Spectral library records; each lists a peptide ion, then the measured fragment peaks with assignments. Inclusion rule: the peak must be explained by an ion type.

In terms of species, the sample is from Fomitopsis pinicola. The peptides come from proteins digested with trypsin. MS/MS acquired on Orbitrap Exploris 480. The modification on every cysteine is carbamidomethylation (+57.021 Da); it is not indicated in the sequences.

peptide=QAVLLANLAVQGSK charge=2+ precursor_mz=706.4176
299.17/100.0% (b3),887.50/92.9% (y9),200.10/91.6% (b2),1000.58/69.0% (y10),1113.66/56.8% (y11),419.22/47.1% (y4),
182.09/42.3% (b2-H2O),185.17/37.8% (internal VL-CO),172.11/37.4% (a2),213.16/33.7% (internal VL),697.41/33.6% (parent-H2O^2),395.24/32.7% (b4-NH3),
589.33/30.8% (y6),281.16/29.9% (b3-H2O),816.46/29.8% (y8),129.10/29.2% (y1-H2O),291.17/29.1% (y3),518.29/25.6% (y5),
394.25/25.5% (b4-H2O),282.15/24.0% (b3-NH3),147.11/23.6% (y1),130.09/19.5% (y1-NH3)
Estimated confidence: 99%

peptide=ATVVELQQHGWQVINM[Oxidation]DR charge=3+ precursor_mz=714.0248
254.15/100.0% (b3-H2O),175.12/84.8% (y1),1070.54/61.1% (parent^2),636.31/59.7% (y10^2),885.43/59.5% (y14^2),173.09/54.1% (b2),
551.23/52.5% (y4),935.47/50.8% (y15^2 isotope),145.10/49.3% (a2),891.44/39.0% (y7),1134.54/37.9% (y9),934.96/37.6% (y15^2),
664.31/36.6% (y5),926.45/30.2% (y15-NH3^2),820.91/28.5% (y13^2),876.92/25.2% (y14-NH3^2),155.08/19.4% (b2-H2O)
Estimated confidence: 99%